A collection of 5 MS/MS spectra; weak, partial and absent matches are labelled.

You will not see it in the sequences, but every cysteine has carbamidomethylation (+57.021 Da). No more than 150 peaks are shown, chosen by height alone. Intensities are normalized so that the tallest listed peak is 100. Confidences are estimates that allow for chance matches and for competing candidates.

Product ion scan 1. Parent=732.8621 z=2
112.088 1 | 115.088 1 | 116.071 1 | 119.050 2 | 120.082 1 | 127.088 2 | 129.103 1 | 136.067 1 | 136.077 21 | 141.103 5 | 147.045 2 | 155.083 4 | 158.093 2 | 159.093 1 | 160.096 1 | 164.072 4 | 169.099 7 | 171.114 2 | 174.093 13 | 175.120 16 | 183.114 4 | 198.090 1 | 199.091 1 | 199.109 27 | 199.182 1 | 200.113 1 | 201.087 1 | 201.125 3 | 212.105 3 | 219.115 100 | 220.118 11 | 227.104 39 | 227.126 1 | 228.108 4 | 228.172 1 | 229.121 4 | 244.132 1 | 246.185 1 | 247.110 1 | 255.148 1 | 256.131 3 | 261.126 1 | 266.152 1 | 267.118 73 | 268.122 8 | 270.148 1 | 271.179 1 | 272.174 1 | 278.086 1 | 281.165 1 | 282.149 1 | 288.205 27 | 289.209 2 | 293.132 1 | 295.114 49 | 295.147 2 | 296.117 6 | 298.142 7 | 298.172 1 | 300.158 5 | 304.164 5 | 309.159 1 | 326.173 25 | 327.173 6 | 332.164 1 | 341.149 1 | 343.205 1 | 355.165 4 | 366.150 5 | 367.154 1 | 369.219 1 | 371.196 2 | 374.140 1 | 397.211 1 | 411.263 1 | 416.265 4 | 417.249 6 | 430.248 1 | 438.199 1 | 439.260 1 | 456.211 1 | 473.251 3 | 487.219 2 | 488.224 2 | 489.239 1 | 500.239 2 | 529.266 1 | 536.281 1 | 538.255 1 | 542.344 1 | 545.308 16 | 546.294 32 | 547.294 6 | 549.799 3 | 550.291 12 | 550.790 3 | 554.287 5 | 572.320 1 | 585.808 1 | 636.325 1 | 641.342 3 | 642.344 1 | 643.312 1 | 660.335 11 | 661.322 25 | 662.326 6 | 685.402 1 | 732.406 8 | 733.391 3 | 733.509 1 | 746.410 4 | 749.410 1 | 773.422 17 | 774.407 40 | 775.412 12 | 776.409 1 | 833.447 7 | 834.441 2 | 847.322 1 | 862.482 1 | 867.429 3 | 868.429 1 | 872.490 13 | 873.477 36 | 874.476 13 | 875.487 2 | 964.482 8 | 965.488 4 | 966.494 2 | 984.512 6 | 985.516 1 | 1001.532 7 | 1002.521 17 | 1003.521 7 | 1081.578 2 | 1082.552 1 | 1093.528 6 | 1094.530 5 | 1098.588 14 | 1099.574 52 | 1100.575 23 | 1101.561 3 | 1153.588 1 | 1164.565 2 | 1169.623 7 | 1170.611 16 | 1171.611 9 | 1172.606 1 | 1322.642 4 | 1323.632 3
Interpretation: YMAPEVLDEQ[+0.9840]IR
Assignment confidence: high
Molecular formula: C64H101N15O22S
Precursor error: +8.9 ppm
Share of listed intensity explained: 63%
Bond coverage: 10 of 11
Assignments:
| m/z | ion |
|---|---|
| 112.088 | imm(R-NH3) |
| 136.077 | imm(Y) |
| 141.103 | int. AP-CO |
| 158.093 | y(1)-NH3 |
| 169.099 | int. AP |
| 175.120 | y(1) |
| 199.109 | int. PE-CO |
| 200.113 | int. PE-CO 13C |
| 201.125 | int. EV-CO |
| 227.104 | int. PE |
| 228.108 | int. PE 13C |
| 229.121 | int. EV |
| 267.118 | a(2) |
| 268.122 | a(2) 13C |
| 271.179 | y(2)-NH3 |
| 288.205 | y(2) |
| 289.209 | y(2) 13C |
| 295.114 | b(2) |
| 296.117 | b(2) 13C |
| 298.142 | int. APE |
| 326.173 | int. PEV |
| 366.150 | b(3) |
| 367.154 | b(3) 13C |
| 397.211 | int. APEV |
| 417.249 | y(3) |
| 439.260 | int. PEVL |
| 529.266 | y(4)-NH3 |
| 546.294 | y(4) |
| 547.294 | y(4) 13C |
| 550.291 | y(9)(2+) |
| 550.790 | y(9)(2+) 13C |
| 554.287 | int. PEVLD |
| 585.808 | y(10)(2+) |
| 643.312 | y(5)-H2O |
| 661.322 | y(5) |
| 662.326 | y(5) 13C |
| 774.407 | y(6) |
| 775.412 | y(6) 13C |
| 776.409 | y(6) 13C2 |
| 873.477 | y(7) |
| 874.476 | y(7) 13C |
| 875.487 | y(7) 13C2 |
| 984.512 | y(8)-H2O |
| 985.516 | y(8)-H2O 13C |
| 1002.521 | y(8) |
| 1003.521 | y(8) 13C |
| 1082.552 | y(9)-NH3 |
| 1099.574 | y(9) |
| 1100.575 | y(9) 13C |
| 1153.588 | y(10)-NH3 |
| 1170.611 | y(10) |
| 1171.611 | y(10) 13C |
| 1172.606 | y(10) 13C2 |

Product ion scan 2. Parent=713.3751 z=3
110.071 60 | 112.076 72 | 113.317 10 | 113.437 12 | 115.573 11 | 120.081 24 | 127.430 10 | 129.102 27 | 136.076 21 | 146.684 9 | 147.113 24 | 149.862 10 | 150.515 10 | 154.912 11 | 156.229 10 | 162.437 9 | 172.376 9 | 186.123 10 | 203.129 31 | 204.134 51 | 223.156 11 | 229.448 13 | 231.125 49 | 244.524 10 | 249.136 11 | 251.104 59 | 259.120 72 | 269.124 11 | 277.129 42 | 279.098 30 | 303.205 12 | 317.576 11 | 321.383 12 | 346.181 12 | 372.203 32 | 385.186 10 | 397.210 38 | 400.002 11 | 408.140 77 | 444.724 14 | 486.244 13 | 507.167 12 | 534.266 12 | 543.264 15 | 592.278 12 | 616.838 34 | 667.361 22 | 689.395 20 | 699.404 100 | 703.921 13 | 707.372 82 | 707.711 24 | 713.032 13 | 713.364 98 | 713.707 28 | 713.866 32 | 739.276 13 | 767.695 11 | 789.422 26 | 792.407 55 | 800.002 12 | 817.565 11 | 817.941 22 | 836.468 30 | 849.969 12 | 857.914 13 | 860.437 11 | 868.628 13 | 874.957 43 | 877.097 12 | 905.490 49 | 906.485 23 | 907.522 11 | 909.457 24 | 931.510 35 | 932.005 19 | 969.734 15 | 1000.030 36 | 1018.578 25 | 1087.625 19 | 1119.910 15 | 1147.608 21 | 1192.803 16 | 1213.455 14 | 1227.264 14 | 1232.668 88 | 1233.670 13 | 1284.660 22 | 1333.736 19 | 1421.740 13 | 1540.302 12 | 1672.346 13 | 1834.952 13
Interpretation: [+42.0106]-PHINGPFTPDLAHPVAEVGK
Assignment confidence: high
Molecular formula: C98H148N26O28
Precursor error: +3.7 ppm
Share of listed intensity explained: 52%
Bond coverage: 12 of 19
Assignments:
| m/z | ion |
|---|---|
| 110.071 | imm(H) |
| 112.076 | a(1) |
| 120.081 | imm(F) |
| 129.102 | y(1)-H2O |
| 147.113 | y(1) |
| 186.123 | y(2)-H2O |
| 204.134 | y(2) |
| 249.136 | a(2) |
| 259.120 | b(2)-H2O |
| 269.124 | int. NGP |
| 277.129 | b(2) |
| 303.205 | y(3) |
| 346.181 | int. PFT |
| 372.203 | b(3)-H2O |
| 397.210 | int. PDLA |
| 444.724 | b(8)-H2O(2+) |
| 486.244 | b(4)-H2O |
| 534.266 | int. PDLAH |
| 543.264 | b(5)-H2O |
| 616.838 | y(12)(2+) |
| 667.361 | y(13)(2+) |
| 699.404 | y(7) |
| 707.372 | p-H2O(3+) |
| 707.711 | p-H2O(3+) 13C |
| 789.422 | y(15)(2+) |
| 817.941 | y(16)(2+) |
| 836.468 | y(8) |
| 874.957 | y(17)(2+) |
| 909.457 | b(17)-H2O(2+) |
| 931.510 | y(18)(2+) |
| 932.005 | y(18)(2+) 13C |
| 1000.030 | y(19)(2+) |
| 1232.668 | y(12) |
| 1233.670 | y(12) 13C |
| 1284.660 | b(12)-H2O |
| 1333.736 | y(13) |

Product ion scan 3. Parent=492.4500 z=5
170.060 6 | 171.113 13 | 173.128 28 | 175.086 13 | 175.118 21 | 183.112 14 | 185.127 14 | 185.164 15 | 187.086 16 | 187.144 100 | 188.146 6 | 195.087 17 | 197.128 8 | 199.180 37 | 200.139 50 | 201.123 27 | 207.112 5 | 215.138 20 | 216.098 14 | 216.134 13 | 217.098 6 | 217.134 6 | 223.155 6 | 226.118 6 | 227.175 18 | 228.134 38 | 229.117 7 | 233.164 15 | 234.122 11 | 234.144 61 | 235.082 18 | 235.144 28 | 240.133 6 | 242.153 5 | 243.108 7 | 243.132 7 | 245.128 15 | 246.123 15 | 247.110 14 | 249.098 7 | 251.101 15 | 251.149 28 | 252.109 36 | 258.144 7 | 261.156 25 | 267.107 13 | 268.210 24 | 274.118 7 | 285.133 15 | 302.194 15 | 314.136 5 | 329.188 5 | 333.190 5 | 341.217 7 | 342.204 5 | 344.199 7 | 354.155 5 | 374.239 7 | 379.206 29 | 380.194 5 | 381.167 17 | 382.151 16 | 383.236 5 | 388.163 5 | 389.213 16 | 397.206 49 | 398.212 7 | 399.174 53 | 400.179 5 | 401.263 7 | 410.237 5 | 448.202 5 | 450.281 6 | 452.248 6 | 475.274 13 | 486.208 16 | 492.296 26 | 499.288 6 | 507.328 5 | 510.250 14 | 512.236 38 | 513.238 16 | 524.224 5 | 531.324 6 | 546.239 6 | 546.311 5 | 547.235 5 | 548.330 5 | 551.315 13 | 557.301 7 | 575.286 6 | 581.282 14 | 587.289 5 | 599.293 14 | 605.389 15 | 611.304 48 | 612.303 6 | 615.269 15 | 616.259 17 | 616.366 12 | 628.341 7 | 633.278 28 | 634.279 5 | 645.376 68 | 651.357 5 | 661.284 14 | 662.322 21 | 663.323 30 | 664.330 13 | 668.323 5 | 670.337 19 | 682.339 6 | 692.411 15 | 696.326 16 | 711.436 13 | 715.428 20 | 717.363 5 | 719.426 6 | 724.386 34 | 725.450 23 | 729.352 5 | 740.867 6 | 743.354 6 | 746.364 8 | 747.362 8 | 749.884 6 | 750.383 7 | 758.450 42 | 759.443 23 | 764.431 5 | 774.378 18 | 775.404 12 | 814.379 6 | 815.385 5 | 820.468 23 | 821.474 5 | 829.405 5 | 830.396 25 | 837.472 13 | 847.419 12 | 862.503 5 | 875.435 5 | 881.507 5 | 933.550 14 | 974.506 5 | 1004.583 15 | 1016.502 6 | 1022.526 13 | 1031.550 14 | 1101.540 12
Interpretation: FNHFSLTLN[+0.9840]TNHGHILVDYSK
Assignment confidence: low
Next best: FNHFSLTLNTN[+0.9840]HGHILVDYSK [low]; FNHFSLTLNTNHGHILVDYSK with an M+1 precursor [very low]
Assignments, taking the likeliest candidate:
| m/z | ion |
|---|---|
| 216.134 | y(2)-H2O |
| 234.122 | a(2) |
| 234.144 | y(2) |
| 381.167 | b(3)-H2O |
| 382.151 | b(3)-NH3 |
| 397.206 | y(3) |
| 398.212 | y(3) 13C |
| 399.174 | b(3) |
| 400.179 | b(3) 13C |
| 410.237 | y(7)-H2O(2+) |
| 486.208 | int. NHFS |
| 512.236 | y(4) |
| 513.238 | y(4) 13C |
| 546.239 | b(4) |
| 611.304 | y(5) |
| 612.303 | y(5) 13C |
| 615.269 | b(5)-H2O |
| 616.259 | b(5)-NH3 |
| 633.278 | b(5) |
| 634.279 | b(5) 13C |
| 724.386 | y(6) |
| 740.867 | y(13)-H2O(2+) |
| 746.364 | b(6) |
| 829.405 | b(7)-H2O |
| 837.472 | y(7) |
| 847.419 | b(7) |
| 1031.550 | y(9) |

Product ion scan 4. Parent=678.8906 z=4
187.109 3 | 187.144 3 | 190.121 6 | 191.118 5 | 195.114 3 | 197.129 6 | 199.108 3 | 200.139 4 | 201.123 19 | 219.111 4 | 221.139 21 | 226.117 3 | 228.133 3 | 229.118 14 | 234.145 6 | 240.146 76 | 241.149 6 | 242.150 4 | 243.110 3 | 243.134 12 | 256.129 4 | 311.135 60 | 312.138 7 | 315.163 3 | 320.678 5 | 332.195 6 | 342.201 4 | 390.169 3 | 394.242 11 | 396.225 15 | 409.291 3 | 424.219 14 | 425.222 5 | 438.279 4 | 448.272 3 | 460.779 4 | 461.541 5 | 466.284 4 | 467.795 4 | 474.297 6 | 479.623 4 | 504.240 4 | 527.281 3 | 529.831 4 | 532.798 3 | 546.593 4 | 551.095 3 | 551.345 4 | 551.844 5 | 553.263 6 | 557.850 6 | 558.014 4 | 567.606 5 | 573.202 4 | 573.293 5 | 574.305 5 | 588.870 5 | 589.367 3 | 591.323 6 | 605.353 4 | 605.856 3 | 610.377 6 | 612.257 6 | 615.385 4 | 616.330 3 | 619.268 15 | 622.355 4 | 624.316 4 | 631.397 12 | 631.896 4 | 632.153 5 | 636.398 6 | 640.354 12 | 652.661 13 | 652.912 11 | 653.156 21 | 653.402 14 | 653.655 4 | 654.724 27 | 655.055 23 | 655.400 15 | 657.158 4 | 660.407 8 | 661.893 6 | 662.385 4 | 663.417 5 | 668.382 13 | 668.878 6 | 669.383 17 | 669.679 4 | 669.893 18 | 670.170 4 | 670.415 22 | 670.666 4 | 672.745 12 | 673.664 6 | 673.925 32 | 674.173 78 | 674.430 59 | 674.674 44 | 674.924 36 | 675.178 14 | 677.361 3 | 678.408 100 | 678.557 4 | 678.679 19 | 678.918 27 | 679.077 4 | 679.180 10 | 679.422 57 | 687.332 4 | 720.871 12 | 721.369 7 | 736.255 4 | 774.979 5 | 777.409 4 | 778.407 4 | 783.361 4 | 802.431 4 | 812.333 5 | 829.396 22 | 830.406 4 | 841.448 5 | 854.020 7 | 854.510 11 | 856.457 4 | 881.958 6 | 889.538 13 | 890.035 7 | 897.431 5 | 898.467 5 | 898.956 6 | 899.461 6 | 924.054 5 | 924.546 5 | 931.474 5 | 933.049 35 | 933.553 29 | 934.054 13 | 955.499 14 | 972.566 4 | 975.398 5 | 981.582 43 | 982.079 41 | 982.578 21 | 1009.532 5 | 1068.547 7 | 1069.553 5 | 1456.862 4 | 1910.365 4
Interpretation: [-17.0265]-QAQIEVVPSASALIIKALKEPPRDR
Assignment confidence: high
Molecular formula: C121H206N34O36
Precursor error: -0.0 ppm
Share of listed intensity explained: 25%
Bond coverage: 12 of 24
Assignments:
| m/z | ion |
|---|---|
| 256.129 | int. PSA |
| 311.135 | b(3) |
| 312.138 | b(3) 13C |
| 320.678 | y(5)(2+) |
| 342.201 | int. IEV |
| 396.225 | a(4) |
| 424.219 | b(4) |
| 425.222 | b(4) 13C |
| 527.281 | int. PSASAL |
| 532.798 | y(9)-NH3(2+) |
| 553.263 | b(5) |
| 605.353 | y(10)(2+) |
| 605.856 | y(10)(2+) 13C |
| 640.354 | y(5) |
| 654.724 | y(18)(3+) |
| 655.055 | y(18)(3+) 13C |
| 661.893 | y(11)(2+) |
| 774.979 | y(13)(2+) |
| 854.020 | y(15)(2+) |
| 889.538 | y(16)(2+) |
| 890.035 | y(16)(2+) 13C |
| 924.054 | y(17)-H2O(2+) |
| 933.049 | y(17)(2+) |
| 933.553 | y(17)(2+) 13C |
| 934.054 | y(17)(2+) 13C2 |
| 972.566 | b(19)(2+) |
| 981.582 | y(18)(2+) |
| 982.079 | y(18)(2+) 13C |
| 982.578 | y(18)(2+) 13C2 |

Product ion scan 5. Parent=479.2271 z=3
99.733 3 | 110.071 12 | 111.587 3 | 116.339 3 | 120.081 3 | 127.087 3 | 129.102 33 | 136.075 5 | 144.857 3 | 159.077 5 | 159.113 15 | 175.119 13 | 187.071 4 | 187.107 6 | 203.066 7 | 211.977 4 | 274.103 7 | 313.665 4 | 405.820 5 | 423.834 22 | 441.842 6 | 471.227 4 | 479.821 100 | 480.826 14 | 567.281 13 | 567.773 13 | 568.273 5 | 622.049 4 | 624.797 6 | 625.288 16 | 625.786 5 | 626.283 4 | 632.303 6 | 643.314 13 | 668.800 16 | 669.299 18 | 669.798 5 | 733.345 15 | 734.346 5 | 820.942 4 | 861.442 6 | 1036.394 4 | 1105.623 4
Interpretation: VSDASDKTQ[+0.9840]QAER
Assignment confidence: low
Next best: VSDASDKTQQ[+0.9840]AER [low]
Positional isomers that this scan does not fully resolve.
Assignments, taking the likeliest candidate:
| m/z | ion |
|---|---|
| 159.113 | a(2) |
| 175.119 | y(1) |
| 187.107 | b(2) |
| 274.103 | int. SDA |
| 567.773 | y(10)(2+) |
| 568.273 | y(10)(2+) 13C |
| 625.288 | y(11)(2+) |
| 625.786 | y(11)(2+) 13C |
| 626.283 | y(11)(2+) 13C2 |
| 632.303 | y(5) |
| 668.800 | y(12)(2+) |
| 669.299 | y(12)(2+) 13C |
| 669.798 | y(12)(2+) 13C2 |
| 733.345 | y(6) |
| 734.346 | y(6) 13C |
| 861.442 | y(7) |

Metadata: The sample was obtained from Homo sapiens. The digestion used trypsin. Note that fragmentation was by HCD.